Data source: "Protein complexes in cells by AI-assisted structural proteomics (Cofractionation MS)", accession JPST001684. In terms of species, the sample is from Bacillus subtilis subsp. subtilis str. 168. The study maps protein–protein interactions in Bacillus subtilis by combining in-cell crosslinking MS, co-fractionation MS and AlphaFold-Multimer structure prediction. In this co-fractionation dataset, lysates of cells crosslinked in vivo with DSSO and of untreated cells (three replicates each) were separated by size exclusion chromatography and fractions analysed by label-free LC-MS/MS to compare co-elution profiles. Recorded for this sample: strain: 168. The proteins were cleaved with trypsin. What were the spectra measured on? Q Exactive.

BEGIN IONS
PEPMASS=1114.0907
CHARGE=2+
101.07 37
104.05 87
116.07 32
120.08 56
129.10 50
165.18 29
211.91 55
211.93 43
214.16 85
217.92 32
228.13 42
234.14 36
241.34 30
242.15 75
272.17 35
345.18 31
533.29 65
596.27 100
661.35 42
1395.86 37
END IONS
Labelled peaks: y2 +SK = 234.14; y5 +AVE = 533.29; y6 +Q = 661.35; b2 +QL = 242.15; y1-H2O = 129.10; y3-H2O = 345.18; b6-NH3 = 596.27; a1 = 101.07; a2 = 214.16; internal NL = 228.13; imm. M = 104.05
Suggested sequence: QLDANALQMLQNLLQAVESK (prob. 0.60); else something unlisted (prob. 0.40)